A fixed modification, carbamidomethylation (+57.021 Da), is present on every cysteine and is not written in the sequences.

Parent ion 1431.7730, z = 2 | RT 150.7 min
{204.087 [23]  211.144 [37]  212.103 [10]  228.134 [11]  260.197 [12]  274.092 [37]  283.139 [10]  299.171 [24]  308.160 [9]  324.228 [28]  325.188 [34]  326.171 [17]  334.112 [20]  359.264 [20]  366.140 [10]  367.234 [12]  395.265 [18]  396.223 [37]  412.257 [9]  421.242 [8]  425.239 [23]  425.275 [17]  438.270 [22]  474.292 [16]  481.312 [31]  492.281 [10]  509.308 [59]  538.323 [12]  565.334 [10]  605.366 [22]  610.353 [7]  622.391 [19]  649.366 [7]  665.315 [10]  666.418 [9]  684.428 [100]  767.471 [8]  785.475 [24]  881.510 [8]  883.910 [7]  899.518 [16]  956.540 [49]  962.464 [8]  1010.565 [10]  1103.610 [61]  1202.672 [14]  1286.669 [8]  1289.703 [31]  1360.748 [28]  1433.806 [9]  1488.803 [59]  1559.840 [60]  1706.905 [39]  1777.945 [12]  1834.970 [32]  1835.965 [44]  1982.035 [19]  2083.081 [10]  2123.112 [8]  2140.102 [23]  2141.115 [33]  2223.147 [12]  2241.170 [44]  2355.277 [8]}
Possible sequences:
* AINPLITGTFGAFAGAASVFGNTPLDVIK (high, 99%)
Modifications: none
Intensity explained: 84%
Backbone bonds with an ion: 23 of 28
Observed mass: 2861.531 Da
Order taken from the database: A1-N3, G15-A16, P24-L25, I28-K29
Fragment ions: y(6) = 684.428 | y(10) = 1103.610 | y(16) = 1559.840 | y(15) = 1488.803 | b(5) = 509.308 | y(9) = 956.540 | y(19) isotope = 1835.965 | y(23) = 2241.170 | y(17) = 1706.905 | PL internal = 211.144 | b(4) = 396.223 | INP internal = 325.188 | y(22) isotope = 2141.115 | y(19) = 1834.970 | a(5) = 481.312 | y(12) = 1289.703 | y(13) = 1360.748 | PLI internal = 324.228 | b(3) = 299.171 | y(7) = 785.475 | PLDV internal = 425.239 | y(22) = 2140.102 | INPL internal = 438.270 | b(6)-17 = 605.366 | y(3) = 359.264 | b(6) = 622.391 | y(20) = 1982.035 | PLD internal = 326.171 | PLIT internal = 425.275 | y(4) = 474.292 | y(8) = 899.518 | y(11) = 1202.672 | y(23)-18 = 2223.147 | PLDVI internal = 538.323 | y(2) = 260.197 | y(18) = 1777.945 | IN internal = 228.134 | b(5)-17 = 492.281 | b(10)-18 = 1010.565 | NP internal = 212.103 | y(21) = 2083.081 | y(6)-18 = 666.418 | y(7)-18 = 767.471 | b(9) = 881.510 | b(13)-17 = 1286.669

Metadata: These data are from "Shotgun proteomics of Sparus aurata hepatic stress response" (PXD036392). In terms of species, the sample is from Sparus aurata. Sample conditions: material: liver; trial: net handling; time: 45 days. Digestion was done with trypsin. For these measurements the instrument was Q Exactive.